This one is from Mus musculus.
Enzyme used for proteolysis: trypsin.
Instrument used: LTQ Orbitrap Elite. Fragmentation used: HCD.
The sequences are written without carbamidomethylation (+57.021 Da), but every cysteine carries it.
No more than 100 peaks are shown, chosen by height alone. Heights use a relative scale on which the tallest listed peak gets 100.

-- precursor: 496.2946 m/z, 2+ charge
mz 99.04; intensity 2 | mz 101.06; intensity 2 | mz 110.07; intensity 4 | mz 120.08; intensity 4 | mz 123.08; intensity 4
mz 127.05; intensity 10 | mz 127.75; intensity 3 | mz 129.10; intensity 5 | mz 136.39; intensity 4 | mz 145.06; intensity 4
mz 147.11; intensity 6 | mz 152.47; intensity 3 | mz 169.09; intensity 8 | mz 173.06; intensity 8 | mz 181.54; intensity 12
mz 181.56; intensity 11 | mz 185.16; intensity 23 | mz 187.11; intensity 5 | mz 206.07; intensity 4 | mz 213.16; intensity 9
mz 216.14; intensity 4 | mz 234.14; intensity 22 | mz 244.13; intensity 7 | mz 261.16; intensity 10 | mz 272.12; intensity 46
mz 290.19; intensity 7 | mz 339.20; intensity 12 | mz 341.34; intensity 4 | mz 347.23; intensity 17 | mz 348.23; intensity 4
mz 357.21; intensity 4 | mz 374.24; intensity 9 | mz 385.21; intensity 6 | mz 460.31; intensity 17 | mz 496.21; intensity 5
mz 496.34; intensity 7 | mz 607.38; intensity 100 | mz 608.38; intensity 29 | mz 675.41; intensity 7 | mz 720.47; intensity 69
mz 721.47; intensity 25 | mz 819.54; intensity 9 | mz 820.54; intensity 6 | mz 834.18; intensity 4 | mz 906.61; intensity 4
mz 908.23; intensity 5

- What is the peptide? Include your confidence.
  * GDVIFLLSK | 99%

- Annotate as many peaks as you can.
  y1 147.11, y2 234.14, y3 347.23, y4 460.31, y5 607.38, y6 720.47, y7 819.54, b2 173.06, b3 272.12, b4 385.21, y1-H2O 129.10, y2-H2O 216.14, a2 145.06, a3 244.13, a4 357.21, int VI-CO 185.16, int VI 213.16, int IF 261.16, int IFL 374.24, imm F 120.08, y3 isotope 348.23, y5 isotope 608.38, y6 isotope 721.47, y7 isotope 820.54

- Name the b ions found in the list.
  b2, b3 and b4.